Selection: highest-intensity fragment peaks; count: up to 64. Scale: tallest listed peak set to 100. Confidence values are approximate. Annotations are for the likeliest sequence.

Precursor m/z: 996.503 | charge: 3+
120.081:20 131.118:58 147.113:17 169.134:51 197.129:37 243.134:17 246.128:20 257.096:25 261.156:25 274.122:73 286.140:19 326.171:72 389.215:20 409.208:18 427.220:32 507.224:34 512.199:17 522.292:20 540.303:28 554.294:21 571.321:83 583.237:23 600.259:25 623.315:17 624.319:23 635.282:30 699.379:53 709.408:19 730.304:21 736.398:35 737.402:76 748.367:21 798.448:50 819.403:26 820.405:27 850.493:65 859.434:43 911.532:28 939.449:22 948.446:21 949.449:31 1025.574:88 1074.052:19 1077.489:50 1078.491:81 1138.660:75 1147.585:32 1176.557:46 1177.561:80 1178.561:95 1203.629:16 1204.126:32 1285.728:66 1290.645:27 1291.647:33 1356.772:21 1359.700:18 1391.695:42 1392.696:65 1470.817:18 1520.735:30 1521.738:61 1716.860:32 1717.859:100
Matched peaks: {"y1": 147.113, "b9-NH3++": 427.220, "y4": 507.224, "y7": 820.405, "y8": 949.449, "y9": 1078.491, "y10": 1177.561, "y10 13C": 1178.561, "y11": 1290.645, "y11 13C": 1291.647, "y12": 1391.695, "y12 13C": 1392.696, "y13": 1520.735, "y15": 1716.860}
Peptide matches:
  DAKQAGLVSKIC(cam)PVETLVEEAIQ(deam)C(cam)AEK	90%
PTMs: carbamidomethylation on C12, deamidation on Q23 and carbamidomethylation on C24; Theoretical neutral mass: 2986.4991 Da; Bonds covered: 10 of 26; Protein: Enoyl-CoA hydratase, mitochondrial (ECHS1, P30084); Location: 202-228; Residues whose order the peaks leave open: D1-C12, P13-V14, A21-Q23, C24-E26

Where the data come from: The sample was obtained from Homo sapiens. The sample: material: stimulated saliva; extract: LysC and trypsin digest; method: nano-LC C18 reversed phase, Q Exactive HF, top12 DDA HCD. Fragmentation by HCD.